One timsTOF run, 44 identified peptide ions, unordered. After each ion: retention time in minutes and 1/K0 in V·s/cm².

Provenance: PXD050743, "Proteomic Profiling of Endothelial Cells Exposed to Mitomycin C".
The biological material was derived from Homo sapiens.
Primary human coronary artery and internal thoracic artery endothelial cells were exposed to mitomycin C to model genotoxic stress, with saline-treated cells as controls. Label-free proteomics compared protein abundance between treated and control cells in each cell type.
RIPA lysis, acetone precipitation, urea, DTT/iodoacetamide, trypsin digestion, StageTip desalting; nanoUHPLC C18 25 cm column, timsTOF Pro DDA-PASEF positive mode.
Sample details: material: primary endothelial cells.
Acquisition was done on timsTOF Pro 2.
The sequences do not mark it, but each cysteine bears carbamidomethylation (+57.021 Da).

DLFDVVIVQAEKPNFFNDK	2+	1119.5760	60.2	1.294
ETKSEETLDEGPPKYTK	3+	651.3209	11.3	0.910
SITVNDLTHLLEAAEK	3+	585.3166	57.3	0.782
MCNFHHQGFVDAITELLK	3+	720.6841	54.9	0.901
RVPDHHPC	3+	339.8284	5.3	0.674
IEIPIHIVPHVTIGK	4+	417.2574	45.9	0.794
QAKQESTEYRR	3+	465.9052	4.9	0.761
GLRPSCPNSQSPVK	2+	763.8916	10.1	0.991
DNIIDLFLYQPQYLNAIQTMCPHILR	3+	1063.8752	63.1	1.058
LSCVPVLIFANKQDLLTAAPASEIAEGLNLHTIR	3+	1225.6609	60.8	1.418
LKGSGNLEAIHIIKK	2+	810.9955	17.9	1.085
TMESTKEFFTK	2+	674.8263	18.8	0.975
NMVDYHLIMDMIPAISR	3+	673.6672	61.0	0.920
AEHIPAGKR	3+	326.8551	5.7	0.690
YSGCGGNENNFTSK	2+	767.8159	9.0	0.993
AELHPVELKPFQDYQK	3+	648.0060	29.7	0.913
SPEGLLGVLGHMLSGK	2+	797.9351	61.9	1.085
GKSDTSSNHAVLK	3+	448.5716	6.0	0.746
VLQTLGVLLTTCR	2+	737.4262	50.3	1.066
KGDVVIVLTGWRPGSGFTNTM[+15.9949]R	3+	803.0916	44.3	0.931
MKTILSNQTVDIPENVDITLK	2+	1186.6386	49.4	1.282
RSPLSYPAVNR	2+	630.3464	16.4	0.919
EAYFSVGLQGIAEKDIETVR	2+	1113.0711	49.6	1.312
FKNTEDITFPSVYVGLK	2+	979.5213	47.5	1.164
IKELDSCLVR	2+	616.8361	18.6	0.927
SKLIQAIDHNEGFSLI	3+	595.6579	47.5	0.798
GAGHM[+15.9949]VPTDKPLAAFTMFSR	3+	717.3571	41.3	0.878
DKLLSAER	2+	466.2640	9.8	0.809
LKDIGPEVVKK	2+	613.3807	12.3	0.931
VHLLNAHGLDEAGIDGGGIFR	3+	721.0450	41.6	1.001
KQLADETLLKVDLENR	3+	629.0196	31.8	0.910
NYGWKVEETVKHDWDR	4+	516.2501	24.3	0.784
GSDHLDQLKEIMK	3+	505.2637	25.9	0.788
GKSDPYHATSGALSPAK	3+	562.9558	10.8	0.843
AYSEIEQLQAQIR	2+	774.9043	36.4	1.037
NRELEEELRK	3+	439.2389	9.4	0.721
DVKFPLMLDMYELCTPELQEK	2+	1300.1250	61.0	1.355
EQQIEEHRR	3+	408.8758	5.2	0.694
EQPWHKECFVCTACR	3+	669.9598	17.3	0.875
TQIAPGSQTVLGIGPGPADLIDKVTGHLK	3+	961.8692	56.6	1.067
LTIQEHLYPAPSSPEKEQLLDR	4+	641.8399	32.7	0.931
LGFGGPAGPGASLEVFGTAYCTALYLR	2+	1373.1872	61.7	1.416
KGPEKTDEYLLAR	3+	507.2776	14.2	0.824
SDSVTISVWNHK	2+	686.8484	23.9	0.993